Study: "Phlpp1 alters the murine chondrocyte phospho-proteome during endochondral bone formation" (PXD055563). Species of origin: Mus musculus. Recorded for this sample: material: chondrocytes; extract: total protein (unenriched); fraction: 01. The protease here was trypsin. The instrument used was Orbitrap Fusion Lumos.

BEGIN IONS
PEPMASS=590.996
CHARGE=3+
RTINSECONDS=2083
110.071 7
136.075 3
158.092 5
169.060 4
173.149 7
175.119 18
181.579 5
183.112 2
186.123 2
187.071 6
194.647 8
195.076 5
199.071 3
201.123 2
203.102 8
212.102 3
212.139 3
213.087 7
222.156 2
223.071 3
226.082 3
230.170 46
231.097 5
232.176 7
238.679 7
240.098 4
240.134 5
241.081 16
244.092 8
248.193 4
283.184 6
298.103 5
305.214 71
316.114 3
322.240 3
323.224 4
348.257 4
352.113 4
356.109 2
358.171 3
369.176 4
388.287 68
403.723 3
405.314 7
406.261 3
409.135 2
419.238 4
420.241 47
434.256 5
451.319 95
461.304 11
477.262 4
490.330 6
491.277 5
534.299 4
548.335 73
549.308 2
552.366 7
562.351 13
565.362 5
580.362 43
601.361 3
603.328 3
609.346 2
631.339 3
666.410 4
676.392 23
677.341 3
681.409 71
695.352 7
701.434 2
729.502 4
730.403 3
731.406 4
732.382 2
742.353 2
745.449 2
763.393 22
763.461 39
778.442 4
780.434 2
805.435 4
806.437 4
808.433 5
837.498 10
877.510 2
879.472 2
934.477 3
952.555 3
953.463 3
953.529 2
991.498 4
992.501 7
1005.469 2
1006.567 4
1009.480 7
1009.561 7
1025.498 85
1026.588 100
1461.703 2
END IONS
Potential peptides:
* K[TMTpro]DQEEGVTEK[TMTpro] | very strong
Backbone bonds with an ion: 8 of 9 | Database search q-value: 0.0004 | Stretches of unproven order: K1-D2
Interpreted peaks: internal-EEG-H2O 298.103, whole tag 305.214, internal-EEG 316.114, a1 405.314, y1 451.319, b2 548.335, y2-H2O 562.351, y2 580.362, b3 676.392, y3 681.409, b4 805.435, b4 isotope 806.437, y5 837.498, b5 934.477, b6 991.498